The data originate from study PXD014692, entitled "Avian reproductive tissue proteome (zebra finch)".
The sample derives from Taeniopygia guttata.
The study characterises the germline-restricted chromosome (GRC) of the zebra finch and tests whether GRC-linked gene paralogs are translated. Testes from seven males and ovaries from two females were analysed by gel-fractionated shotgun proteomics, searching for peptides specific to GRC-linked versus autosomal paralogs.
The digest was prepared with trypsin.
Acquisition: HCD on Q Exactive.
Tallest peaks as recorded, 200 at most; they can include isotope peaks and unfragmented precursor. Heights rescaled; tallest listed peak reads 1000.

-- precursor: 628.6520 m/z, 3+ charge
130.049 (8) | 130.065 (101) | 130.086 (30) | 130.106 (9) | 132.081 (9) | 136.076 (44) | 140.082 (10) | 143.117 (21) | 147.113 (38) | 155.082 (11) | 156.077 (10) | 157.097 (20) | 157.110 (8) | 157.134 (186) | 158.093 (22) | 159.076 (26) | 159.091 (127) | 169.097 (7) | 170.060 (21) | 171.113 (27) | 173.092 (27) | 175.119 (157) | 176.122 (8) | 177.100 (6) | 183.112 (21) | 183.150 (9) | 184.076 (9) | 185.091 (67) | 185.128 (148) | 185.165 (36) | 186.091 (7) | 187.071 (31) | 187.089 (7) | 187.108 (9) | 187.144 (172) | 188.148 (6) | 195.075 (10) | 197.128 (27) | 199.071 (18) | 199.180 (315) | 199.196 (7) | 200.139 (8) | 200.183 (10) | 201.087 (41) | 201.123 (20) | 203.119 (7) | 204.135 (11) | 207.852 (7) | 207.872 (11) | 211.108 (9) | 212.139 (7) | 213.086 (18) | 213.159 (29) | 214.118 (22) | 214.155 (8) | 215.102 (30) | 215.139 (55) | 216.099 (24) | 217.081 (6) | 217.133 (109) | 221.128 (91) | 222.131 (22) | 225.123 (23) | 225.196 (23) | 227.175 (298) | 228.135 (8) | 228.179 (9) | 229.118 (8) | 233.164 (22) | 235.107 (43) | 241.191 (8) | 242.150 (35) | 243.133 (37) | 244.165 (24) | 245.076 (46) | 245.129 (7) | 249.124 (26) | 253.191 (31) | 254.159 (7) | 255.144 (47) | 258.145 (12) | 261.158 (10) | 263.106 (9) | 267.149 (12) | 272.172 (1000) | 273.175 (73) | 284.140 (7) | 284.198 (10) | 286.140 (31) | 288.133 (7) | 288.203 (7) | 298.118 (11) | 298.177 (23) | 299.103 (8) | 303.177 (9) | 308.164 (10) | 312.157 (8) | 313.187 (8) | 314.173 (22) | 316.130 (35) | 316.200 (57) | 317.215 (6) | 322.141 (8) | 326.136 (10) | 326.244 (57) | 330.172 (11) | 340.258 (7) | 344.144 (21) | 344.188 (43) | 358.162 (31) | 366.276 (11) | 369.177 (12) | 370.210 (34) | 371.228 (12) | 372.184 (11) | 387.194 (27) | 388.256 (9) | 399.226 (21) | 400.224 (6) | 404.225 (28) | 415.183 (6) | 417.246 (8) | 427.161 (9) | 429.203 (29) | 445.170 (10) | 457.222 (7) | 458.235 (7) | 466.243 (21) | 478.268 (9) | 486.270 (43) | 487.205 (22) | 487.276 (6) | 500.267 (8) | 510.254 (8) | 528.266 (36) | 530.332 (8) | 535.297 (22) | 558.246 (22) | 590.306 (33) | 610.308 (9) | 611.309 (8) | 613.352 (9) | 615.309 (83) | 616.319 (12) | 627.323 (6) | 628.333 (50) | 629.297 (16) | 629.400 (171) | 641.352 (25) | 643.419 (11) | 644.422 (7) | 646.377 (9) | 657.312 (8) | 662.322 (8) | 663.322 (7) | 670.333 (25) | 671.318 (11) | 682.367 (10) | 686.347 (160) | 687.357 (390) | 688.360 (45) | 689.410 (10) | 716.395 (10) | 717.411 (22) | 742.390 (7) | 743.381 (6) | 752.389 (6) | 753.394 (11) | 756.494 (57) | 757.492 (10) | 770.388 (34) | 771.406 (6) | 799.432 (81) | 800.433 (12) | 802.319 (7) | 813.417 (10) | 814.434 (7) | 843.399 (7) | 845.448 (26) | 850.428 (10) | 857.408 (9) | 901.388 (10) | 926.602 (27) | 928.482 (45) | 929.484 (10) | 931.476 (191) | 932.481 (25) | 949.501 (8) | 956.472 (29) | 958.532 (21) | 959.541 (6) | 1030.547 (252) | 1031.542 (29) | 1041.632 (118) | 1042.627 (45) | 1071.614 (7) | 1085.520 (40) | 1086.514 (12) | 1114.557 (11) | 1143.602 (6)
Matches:
1. ALVDELEWEIAQ[Deamidated]VDPR (prob. 99%)
Modified residues: deamidation on Q12 | Molecular formula: C84H130N20O29 | Monoisotopic mass: 1882.9313 Da | Explained intensity: 36% | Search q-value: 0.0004 | Species: Taeniopygia guttata
Peak identities: y1-H2O (157.110), a2 (157.134), y1-NH3 (158.093), W immonium (159.091), y1 (175.119), y1 13C (176.122), b2 (185.128), y2-NH3 (255.144), y2 (272.172), y2 13C (273.175), b3 (284.198), y5^2+ (308.164), int VDP (312.157), int EIA (314.173), int VDE-H2O (326.136), int VDE (344.144), int DEL (358.162), a4 (371.228), y3 (387.194), b4 (399.226), y7^2+ (400.224), int AQ[Deamidated]VD (415.183), int EWE-H2O (427.161), int EWE (445.170), y4 (486.270), int DELE (487.205), y4 13C (487.276), b5-H2O (510.254), b5 (528.266), a6 (613.352), y5 (615.309), b6 (641.352), y11-NH3^2+ (670.333), y6 (686.347), b7-H2O (752.389), b7 (770.388), y7 (799.432), y7 13C (800.433), y8 (928.482), y8 13C (929.484), b8 (956.472), b9 (1085.520), b9 13C (1086.514), y9 (1114.557)